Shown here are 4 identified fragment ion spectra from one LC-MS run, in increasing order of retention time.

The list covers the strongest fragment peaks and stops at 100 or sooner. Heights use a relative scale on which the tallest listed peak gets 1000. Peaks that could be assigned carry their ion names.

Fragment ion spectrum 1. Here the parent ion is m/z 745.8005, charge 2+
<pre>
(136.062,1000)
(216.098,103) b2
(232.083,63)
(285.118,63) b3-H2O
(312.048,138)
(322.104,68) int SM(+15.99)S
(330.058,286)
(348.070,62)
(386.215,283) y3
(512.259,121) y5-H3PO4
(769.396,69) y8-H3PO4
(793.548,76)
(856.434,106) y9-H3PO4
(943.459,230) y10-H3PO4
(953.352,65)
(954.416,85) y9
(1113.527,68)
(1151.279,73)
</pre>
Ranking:
1) TNSM(+15.99)SSSGLGS(+79.97)PNR - 90%
Matched intensity: 38%
Measured neutral mass: 1489.586 Da
Residues the ladder does not order: T1-N2, S3-S5, S6-S11, P12-R14

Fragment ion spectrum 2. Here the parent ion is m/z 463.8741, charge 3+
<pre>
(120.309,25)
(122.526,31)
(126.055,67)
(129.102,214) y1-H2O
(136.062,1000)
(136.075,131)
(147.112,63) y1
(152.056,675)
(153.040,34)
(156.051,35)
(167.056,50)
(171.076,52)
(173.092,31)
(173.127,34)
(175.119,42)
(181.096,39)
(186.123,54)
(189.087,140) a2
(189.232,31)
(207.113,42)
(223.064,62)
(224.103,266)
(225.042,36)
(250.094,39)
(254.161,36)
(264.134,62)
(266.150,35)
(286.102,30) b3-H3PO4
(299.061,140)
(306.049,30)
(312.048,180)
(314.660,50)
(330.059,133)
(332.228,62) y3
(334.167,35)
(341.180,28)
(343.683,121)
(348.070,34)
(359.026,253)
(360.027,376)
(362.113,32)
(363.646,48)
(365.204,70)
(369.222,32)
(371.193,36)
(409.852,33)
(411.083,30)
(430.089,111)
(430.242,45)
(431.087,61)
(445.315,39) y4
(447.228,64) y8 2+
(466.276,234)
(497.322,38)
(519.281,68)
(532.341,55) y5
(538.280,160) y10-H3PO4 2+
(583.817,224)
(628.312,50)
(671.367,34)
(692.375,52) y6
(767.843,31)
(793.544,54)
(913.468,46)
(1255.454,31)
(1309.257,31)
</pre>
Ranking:
1) SES(+79.97)LSNC(+57.02)SIGKK - 85%
Matched intensity: 13%
Measured neutral mass: 1388.600 Da
Residues the ladder does not order: S1-L4, S5-N6, G10-K11

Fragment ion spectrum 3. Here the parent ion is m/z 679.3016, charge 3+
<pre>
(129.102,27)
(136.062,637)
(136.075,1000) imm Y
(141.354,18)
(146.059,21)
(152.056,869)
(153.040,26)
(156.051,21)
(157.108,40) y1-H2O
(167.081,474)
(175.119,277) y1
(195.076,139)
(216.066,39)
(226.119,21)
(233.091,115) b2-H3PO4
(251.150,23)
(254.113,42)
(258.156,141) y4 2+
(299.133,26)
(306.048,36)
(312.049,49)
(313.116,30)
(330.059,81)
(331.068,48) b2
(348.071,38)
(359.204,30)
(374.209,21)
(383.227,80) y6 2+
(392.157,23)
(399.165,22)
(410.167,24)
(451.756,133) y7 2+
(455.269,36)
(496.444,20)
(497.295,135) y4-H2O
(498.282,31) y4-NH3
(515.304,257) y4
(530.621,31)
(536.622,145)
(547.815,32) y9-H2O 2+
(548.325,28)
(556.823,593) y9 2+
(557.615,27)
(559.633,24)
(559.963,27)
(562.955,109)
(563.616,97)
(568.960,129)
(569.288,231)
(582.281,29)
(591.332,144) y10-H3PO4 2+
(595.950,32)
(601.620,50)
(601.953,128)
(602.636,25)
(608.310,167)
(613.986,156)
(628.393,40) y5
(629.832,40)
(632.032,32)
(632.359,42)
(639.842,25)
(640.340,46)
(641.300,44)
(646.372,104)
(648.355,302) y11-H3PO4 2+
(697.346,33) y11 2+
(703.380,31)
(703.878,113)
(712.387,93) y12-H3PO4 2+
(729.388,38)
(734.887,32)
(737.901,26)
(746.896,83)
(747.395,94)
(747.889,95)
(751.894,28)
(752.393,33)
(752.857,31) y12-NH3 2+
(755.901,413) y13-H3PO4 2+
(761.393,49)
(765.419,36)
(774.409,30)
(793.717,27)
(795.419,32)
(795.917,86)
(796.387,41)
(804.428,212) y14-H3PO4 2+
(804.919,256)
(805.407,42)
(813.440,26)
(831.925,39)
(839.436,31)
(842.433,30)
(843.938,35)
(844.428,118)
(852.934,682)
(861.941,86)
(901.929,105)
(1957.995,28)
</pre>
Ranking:
1) YS(+79.97)PSQNS(+79.97)PIHHIPSRR - 98%
Matched intensity: 38%
Measured neutral mass: 2034.883 Da
Residues the ladder does not order: Y1-S2, P3-Q5, N6-S7, P8-I9, P13-R15

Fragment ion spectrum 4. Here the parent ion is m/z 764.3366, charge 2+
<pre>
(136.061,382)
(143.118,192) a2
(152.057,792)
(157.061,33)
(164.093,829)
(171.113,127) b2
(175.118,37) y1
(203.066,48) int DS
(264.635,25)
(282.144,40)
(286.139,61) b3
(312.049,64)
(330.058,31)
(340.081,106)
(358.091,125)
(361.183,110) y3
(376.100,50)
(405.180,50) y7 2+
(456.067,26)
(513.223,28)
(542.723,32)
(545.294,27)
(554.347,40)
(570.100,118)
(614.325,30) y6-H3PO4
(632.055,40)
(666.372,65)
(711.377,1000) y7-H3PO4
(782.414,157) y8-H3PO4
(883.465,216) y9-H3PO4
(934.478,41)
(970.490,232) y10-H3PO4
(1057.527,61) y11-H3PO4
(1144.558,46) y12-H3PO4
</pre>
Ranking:
1) GLDSSSTAPS(+79.97)ALGER - 99%
Matched intensity: 45%
Measured neutral mass: 1526.659 Da
Residues the ladder does not order: G1-L2, S4-A8, P9-L12, G13-E14

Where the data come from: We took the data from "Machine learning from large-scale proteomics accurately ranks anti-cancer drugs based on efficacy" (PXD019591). Sample origin: Homo sapiens. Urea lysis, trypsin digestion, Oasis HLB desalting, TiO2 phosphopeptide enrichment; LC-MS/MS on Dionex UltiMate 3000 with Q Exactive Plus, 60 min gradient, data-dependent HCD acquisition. Recorded for this sample: material: cancer cell line. Cleaved with trypsin. Tandem mass spectra were obtained on Q Exactive Plus by means of HCD fragmentation.